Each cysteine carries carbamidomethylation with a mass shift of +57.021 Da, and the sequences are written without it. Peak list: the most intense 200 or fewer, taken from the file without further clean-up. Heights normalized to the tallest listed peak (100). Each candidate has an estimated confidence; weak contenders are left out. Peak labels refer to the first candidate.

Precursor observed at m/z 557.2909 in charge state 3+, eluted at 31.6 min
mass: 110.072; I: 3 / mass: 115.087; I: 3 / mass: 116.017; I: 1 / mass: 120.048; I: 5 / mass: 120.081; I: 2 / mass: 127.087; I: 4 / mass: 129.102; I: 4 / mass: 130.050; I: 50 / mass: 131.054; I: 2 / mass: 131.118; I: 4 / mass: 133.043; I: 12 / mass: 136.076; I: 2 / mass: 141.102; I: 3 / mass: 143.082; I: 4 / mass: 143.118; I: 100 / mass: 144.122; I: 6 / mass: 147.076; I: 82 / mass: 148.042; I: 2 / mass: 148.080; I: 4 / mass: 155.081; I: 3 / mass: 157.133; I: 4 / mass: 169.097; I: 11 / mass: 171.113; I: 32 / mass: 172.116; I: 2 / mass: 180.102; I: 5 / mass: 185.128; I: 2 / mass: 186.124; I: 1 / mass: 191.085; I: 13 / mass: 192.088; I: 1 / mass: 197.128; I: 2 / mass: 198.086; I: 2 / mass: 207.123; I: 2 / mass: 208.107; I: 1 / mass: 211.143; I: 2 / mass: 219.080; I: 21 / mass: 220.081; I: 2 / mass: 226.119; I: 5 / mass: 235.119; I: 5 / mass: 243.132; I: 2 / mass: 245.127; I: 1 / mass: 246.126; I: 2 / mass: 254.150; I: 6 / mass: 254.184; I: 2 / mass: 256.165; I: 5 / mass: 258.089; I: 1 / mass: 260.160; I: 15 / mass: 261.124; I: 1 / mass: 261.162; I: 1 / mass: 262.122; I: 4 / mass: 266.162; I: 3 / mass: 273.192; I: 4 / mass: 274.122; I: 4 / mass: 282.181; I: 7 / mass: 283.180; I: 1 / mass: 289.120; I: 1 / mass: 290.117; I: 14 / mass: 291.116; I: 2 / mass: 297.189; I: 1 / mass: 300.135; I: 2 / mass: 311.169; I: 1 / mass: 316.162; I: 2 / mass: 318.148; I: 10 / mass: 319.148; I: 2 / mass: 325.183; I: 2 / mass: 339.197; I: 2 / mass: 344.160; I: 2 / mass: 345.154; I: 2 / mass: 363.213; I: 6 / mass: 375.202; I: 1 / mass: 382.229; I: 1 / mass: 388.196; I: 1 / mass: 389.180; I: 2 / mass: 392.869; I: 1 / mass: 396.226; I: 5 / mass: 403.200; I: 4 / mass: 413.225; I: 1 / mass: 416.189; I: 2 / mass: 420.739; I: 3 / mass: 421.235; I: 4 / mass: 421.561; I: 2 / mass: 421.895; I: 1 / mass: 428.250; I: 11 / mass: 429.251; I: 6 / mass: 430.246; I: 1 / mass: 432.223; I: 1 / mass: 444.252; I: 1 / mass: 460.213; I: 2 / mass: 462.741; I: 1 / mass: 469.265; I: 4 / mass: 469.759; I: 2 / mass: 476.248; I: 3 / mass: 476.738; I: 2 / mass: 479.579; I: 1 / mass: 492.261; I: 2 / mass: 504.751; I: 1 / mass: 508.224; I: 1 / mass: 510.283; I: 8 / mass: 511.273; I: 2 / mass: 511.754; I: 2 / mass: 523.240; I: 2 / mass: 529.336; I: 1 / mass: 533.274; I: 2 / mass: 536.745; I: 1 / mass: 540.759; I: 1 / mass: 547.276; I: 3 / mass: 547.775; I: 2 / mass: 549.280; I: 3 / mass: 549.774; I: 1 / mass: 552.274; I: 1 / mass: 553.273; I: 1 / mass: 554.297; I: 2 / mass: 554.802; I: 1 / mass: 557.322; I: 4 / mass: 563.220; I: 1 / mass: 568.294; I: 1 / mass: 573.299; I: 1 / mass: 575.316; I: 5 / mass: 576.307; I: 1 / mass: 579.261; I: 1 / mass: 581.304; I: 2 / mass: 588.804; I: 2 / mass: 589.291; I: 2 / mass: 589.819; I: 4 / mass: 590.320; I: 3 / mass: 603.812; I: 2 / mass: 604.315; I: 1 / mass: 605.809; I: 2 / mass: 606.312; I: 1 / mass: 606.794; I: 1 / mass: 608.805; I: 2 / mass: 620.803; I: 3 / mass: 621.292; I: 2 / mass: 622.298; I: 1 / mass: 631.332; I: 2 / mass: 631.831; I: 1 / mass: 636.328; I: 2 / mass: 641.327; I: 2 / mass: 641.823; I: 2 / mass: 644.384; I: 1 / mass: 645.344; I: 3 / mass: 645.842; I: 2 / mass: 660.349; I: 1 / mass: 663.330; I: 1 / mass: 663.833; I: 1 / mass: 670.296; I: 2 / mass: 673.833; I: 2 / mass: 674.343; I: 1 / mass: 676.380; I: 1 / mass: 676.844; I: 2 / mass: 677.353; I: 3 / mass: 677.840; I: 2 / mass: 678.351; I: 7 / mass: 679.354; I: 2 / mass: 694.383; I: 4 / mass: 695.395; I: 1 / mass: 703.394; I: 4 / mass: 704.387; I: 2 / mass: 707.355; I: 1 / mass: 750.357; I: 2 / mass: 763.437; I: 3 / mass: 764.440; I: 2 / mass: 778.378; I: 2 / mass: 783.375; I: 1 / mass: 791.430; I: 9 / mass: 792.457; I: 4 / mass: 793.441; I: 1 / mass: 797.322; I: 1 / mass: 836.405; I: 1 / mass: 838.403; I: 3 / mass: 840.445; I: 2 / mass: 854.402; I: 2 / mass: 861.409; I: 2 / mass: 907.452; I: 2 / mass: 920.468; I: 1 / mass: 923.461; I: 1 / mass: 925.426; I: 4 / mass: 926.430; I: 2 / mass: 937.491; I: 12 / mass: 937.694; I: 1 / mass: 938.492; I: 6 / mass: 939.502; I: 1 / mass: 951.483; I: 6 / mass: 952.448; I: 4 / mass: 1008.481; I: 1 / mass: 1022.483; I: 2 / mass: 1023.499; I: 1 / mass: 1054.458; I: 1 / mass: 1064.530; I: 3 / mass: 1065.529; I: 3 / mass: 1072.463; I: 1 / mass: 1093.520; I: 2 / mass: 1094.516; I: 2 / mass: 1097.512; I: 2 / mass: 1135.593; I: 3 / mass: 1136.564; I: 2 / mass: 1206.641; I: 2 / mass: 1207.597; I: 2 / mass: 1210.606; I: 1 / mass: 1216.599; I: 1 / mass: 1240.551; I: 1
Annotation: [(147.076, "y(1)"), (260.160, "y(2)"), (428.250, "y(4)"), (575.316, "y(5)"), (420.739, "y(7)++"), (469.265, "y(8)++"), (549.280, "y(9)++"), (171.113, "b(2)"), (318.148, "b(3)"), (130.050, "y(1)-NH3"), (243.132, "y(2)-NH3"), (254.150, "b(3)-CH4SO"), (300.135, "b(3)-H2O"), (396.226, "b(5)-CH4SO"), (143.118, "a(2)"), (115.087, "internal AA-CO"), (141.102, "internal PA-CO"), (143.082, "internal AA"), (157.133, "internal AL-CO"), (169.097, "internal PA"), (185.128, "internal AL"), (191.085, "internal M[+15.9949]A-CO"), (207.123, "internal PH-CO"), (219.080, "internal M[+15.9949]A"), (235.119, "internal PH"), (245.127, "internal FP"), (246.126, "internal LC-CO"), (256.165, "internal AAL"), (258.089, "internal CP"), (261.124, "internal LM[+15.9949]"), (266.162, "internal HK"), (274.122, "internal LC"), (282.181, "internal PAI"), (290.117, "internal M[+15.9949]AA"), (316.162, "internal FPA"), (363.213, "internal PHK"), (403.200, "internal LM[+15.9949]AA"), (429.251, "internal FPAI"), (510.283, "internal PHKF"), (523.240, "internal CPHK"), (110.072, "imm. H"), (120.081, "imm. F"), (133.043, "imm. C(cam)"), (131.054, "y(1)-NH3 isotope"), (144.122, "a(2) isotope"), (148.080, "y(1) isotope"), (172.116, "b(2) isotope"), (192.088, "internal M[+15.9949]A-CO isotope"), (220.081, "internal M[+15.9949]A isotope"), (261.162, "y(2) isotope"), (319.148, "b(3) isotope")]
Rank 1: GLM[+15.9949]AALCPHKFPAIQ (prob. 0.99)
PTMs: oxidation on M3
Formula: C75H120N20O19S2
Monoisotopic mass: 1668.8480 Da
Explained intensity: 62%
Cleavages seen: 9 of 14
Protein: Monocyte differentiation antigen CD14 (CD14, P08571)
Organism: Homo sapiens
Stretches of unproven order: G1-L2, A4-L6, H9-K10, P12-A13

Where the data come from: Biological source: Homo sapiens. Conditions of this sample: material: urine; clinical group: healthy; extract: protein fraction (ultrafiltration retentate, digested); fraction: fraction 6; method: LC-MS/MS, Q Exactive. MS2 fragmentation method: HCD.